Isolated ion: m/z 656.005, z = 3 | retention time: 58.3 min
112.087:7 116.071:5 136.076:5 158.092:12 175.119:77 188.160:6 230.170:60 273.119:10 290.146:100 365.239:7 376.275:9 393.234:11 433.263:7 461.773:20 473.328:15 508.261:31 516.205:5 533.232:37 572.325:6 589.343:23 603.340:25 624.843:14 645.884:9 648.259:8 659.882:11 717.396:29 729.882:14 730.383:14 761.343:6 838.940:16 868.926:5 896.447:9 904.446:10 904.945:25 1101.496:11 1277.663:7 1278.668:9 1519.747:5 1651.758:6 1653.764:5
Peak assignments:
175.12	y1
290.15	y2
533.23	y4
648.26	y5
761.34	y6
1101.50	y9
729.88	y10^2+
393.23	b1
508.26	b2
433.26	b3^2+
461.77	b4^2+
603.34	b6^2+
659.88	b7^2+
717.40	b8^2+
838.94	b10^2+
896.45	b11^2+
158.09	y1-17
273.12	y2-17
516.21	y4-17
365.24	a1
112.09	R-17 immonium
136.08	Y immonium
230.17	whole tag
730.38	y10^2+ iso1
First choice: [+229.1629]-YDK[+229.1629]GPWLDQDDR (almost certain)
Modifications: a TMT 6/10/11-plex tag on the N-terminus and a TMT 6/10/11-plex tag on K3
Theoretical neutral mass: 1964.9998 Da
Intensity explained: 77%
Bond coverage: 9 of 11
Precursor neutral mass: 1964.993 Da
Order not fixed by the main ion series: P5-W6, Q9-D10

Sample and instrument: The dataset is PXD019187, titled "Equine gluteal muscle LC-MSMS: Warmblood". Source species: Equus caballus. Sample conditions: strain: Warmblood; material: gluteus medius muscle; mixed groups: myofibrillar myopathy and control horses in one TMT10 set; extract: RIPA buffer protein extract, tryptic peptides. The protease here was trypsin. Spectra were acquired on Q Exactive HF.